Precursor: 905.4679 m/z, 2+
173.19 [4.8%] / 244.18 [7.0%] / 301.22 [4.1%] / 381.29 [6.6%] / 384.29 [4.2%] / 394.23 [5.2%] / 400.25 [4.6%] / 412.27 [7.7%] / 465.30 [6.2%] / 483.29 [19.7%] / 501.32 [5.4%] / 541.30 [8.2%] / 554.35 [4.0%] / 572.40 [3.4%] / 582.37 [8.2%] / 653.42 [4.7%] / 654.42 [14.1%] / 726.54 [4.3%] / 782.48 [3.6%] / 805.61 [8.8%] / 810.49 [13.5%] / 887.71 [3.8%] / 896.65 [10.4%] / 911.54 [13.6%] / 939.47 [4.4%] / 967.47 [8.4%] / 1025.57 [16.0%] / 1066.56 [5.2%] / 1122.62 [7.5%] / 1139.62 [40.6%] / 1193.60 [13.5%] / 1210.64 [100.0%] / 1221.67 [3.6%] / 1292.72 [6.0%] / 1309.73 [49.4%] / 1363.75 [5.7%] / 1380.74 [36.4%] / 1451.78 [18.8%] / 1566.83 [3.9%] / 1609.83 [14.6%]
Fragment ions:
  244.18 y2 +PK
  381.29 y3 +H
  541.30 y4 +C[Carbamidomethyl]
  654.42 y5 +L
  810.49 y7 +GV
  911.54 y8 +T
  1025.57 y9 +N
  1139.62 y10 +N
  1210.64 y11 +A
  1309.73 y12 +V
  1380.74 y13 +A
  1451.78 y14 +A
  726.54 y14++
  1609.83 y16 +GT
  805.61 y16++
  501.32 b6
  1566.83 b16
  1122.62 y10-NH3
  1193.60 y11-NH3
  1292.72 y12-NH3
  1363.75 y13-NH3
  412.27 b5-H2O
  483.29 b6-H2O
  582.37 b7-H2O
  653.42 b8-H2O
  173.19 a2
  572.40 a7
  896.65 p-H2O++
Match: TVGTAAVANNTGVLC[Carbamidomethyl]HPK (prob. 99%)
Monoisotopic mass: 1808.9203 Da
Bond coverage: 13 of 17
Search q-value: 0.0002
Observed mass: 1808.921 Da

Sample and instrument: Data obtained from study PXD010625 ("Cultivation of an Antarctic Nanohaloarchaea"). Sample details: run type: fraction series; organism: Candidatus Nanohaloarchaeum antarcticus with Halorubrum lacusprofundi (enrichment co-culture); material: cells (whole cell protein extract); extract: SDS-PAGE gel slice, in-gel trypsin digest; fraction: gel slice below 52 kDa. Peptides were produced with trypsin as the protease. Source instrument: Orbitrap Fusion Lumos. Expect fragment mass errors of up to 0.5 m/z.